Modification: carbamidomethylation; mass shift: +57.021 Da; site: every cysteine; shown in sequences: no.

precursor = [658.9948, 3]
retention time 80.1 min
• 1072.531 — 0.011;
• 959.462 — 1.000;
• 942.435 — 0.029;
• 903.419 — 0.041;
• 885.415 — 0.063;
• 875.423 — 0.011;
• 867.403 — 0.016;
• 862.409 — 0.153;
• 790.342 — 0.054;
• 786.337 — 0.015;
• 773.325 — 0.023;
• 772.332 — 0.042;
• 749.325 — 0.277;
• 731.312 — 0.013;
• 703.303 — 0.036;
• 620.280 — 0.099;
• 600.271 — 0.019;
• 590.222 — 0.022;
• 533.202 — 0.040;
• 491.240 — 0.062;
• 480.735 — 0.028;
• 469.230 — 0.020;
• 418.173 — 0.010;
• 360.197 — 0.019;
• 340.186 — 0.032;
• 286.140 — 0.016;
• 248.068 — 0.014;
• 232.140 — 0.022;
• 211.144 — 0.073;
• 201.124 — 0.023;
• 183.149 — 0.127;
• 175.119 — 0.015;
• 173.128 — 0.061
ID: TVCSGLN(deam)GLIPLEEMQGR [fairly high]
Chemical formula: C82H139N23O29S2; Bond coverage: 11 of 17; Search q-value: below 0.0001; From protein: tRNA-binding domain-containing protein (SMACR_01042, A0A8S8ZTN3); Protein positions: 267-284; Protein's organism: Sordaria macrospora; Order taken from the database: T1-V2, C3-G8
Peak labels:
• 1072.531 — 0.011 [unknown];
• 959.462 — 1.000 [y8];
• 942.435 — 0.029 [y8-NH3];
• 903.419 — 0.041 [b9];
• 885.415 — 0.063 [b9-H2O];
• 875.423 — 0.011 [a9];
• 867.403 — 0.016 [unknown];
• 862.409 — 0.153 [y7];
• 790.342 — 0.054 [b8];
• 786.337 — 0.015 [unknown];
• 773.325 — 0.023 [unknown];
• 772.332 — 0.042 [b8-H2O];
• 749.325 — 0.277 [y6];
• 731.312 — 0.013 [y6-H2O];
• 703.303 — 0.036 [unknown];
• 620.280 — 0.099 [y5];
• 600.271 — 0.019 [PLEEM internal];
• 590.222 — 0.022 [unknown];
• 533.202 — 0.040 [unknown];
• 491.240 — 0.062 [y4];
• 480.735 — 0.028 [unknown];
• 469.230 — 0.020 [PLEE internal];
• 418.173 — 0.010 [CSGL internal];
• 360.197 — 0.019 [y3];
• 340.186 — 0.032 [PLE internal];
• 286.140 — 0.016 [GLN(deam) internal];
• 248.068 — 0.014 [CS internal];
• 232.140 — 0.022 [y2];
• 211.144 — 0.073 [IP internal];
• 201.124 — 0.023 [b2];
• 183.149 — 0.127 [IP-CO internal];
• 175.119 — 0.015 [y1];
• 173.128 — 0.061 [a2]

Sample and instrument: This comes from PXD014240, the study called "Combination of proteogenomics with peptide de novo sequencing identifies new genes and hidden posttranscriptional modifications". In terms of species, the sample is from Sordaria macrospora. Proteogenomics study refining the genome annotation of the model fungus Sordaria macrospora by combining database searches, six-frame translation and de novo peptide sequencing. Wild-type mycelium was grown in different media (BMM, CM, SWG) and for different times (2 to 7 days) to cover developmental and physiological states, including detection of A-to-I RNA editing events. Recorded for this sample: strain: R19027 (wild type); genotype: wild type; genome: PRJNA391581; material: mycelium; time: 7 days; medium: BMM liquid medium; method: trypsin digestion, pH 8. The digesting enzyme was trypsin.